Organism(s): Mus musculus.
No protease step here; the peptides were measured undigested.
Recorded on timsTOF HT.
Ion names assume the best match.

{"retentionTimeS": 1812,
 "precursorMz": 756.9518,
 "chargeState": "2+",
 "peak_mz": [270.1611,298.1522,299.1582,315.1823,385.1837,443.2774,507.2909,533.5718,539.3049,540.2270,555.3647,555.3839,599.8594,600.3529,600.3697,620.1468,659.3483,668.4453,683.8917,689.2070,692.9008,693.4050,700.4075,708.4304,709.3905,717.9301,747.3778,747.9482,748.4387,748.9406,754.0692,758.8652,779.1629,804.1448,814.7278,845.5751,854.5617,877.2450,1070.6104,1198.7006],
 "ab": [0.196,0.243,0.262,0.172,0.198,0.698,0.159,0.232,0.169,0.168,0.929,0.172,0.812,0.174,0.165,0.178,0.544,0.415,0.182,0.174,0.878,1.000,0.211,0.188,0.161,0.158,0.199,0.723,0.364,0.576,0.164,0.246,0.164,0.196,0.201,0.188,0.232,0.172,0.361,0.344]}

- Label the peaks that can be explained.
  y5 555.3647, y6 668.4453, y8 854.5617, y10 1070.6104, y11 1198.7006, y11^2 599.8594, y12^2 692.9008, b2 315.1823, b3 443.2774, b5 659.3483, y12-H2O^2 683.8917, b2-NH3 298.1522, parent-H2O^2 747.9482, parent-NH3^2 748.4387, y12^2 13C 693.4050, parent-NH3^2 13C 748.9406

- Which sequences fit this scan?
  KWKTDSVIGPIRL
Estimated confidence: 99%
Other candidates: none

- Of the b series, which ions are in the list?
  b2, b3 and b5.